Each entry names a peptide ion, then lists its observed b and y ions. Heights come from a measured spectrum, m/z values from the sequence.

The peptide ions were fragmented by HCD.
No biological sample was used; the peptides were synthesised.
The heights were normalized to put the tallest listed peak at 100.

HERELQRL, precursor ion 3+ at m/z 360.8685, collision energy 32
132.102	11	y1
212.109	17	b3^2
267.109	23	b2
276.630	14	b4^2
288.203	11	y2
333.172	6	b5^2
397.201	20	b6^2
407.748	20	y6^2
416.262	29	y3
423.210	3	b3
472.270	100	y7^2
529.346	20	y4
552.253	6	b4
658.388	23	y5
665.337	9	b5

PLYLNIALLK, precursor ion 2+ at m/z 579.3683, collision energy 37
147.113	49	y1
211.144	100	b2
260.197	32	y2
373.281	22	y3
374.207	42	b3
444.318	33	y4
487.292	4	b4
557.402	11	y5
601.334	11	b5
671.445	19	y6
714.419	15	b6
784.529	20	y7
785.456	13	b7
947.592	41	y8
1060.677	16	y9

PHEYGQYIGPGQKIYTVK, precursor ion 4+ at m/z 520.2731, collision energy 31
147.113	19	y1
235.119	14	b2
246.181	5	y2
292.627	3	b5^2
345.206	5	y9^3
347.229	3	y3
356.656	7	b6^2
364.162	8	b3
438.188	2	b7^2
456.262	1	y12^3
468.779	4	y8^2
510.292	6	y4
517.306	27	y9^2
527.225	6	b4
545.816	100	y10^2
584.246	13	b5
602.358	36	y11^2
623.376	4	y5
683.890	22	y12^2
712.305	30	b6
751.471	4	y6
875.368	17	b7
879.530	1	y7
936.551	3	y8
1033.604	2	y9
1090.625	4	y10